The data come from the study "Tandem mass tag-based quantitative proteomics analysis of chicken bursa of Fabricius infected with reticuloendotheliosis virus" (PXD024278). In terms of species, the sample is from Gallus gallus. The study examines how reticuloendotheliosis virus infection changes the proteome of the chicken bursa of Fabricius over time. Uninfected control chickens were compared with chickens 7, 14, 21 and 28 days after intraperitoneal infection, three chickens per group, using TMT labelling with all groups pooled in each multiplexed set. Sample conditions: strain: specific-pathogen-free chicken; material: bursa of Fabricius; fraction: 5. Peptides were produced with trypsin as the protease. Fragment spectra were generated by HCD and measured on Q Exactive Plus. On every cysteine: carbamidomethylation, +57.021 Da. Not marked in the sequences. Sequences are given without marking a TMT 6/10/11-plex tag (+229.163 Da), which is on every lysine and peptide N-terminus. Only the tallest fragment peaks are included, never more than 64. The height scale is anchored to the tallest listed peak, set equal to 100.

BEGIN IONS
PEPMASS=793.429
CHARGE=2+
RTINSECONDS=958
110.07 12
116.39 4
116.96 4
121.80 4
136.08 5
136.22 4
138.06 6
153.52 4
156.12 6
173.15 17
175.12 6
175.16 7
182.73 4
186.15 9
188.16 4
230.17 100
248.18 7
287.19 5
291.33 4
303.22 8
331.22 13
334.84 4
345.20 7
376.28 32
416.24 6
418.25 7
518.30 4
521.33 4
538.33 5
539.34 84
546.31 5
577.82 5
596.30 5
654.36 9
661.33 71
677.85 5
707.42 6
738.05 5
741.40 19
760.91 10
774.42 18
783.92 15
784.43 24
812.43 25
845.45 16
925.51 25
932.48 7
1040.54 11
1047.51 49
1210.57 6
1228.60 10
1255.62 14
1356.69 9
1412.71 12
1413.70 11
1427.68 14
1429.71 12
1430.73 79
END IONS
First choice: TSQDIASDYK, 99%
Monoisotopic mass: 1584.8401 Da
Protein: Nebulin (NEB, A0A8V0Y490)
Species: Gallus gallus
Measured neutral mass: 1584.843 Da
Residues whose order the peaks leave open: none
Fragment annotation:
m/z 136.08: imm(Y)
m/z 230.17: tag ion
m/z 303.22: a1+
m/z 331.22: b1+
m/z 376.28: y1+
m/z 418.25: b2+
m/z 539.34: y2+
m/z 546.31: b3+
m/z 654.36: y3+
m/z 661.33: b4+
m/z 741.40: y4+
m/z 774.42: b5+
m/z 784.43: parent-H2O++
m/z 812.43: y5+
m/z 845.45: b6+
m/z 925.51: y6+
m/z 932.48: b7+
m/z 1040.54: y7+
m/z 1047.51: b8+
m/z 1210.57: b9+
m/z 1255.62: y9+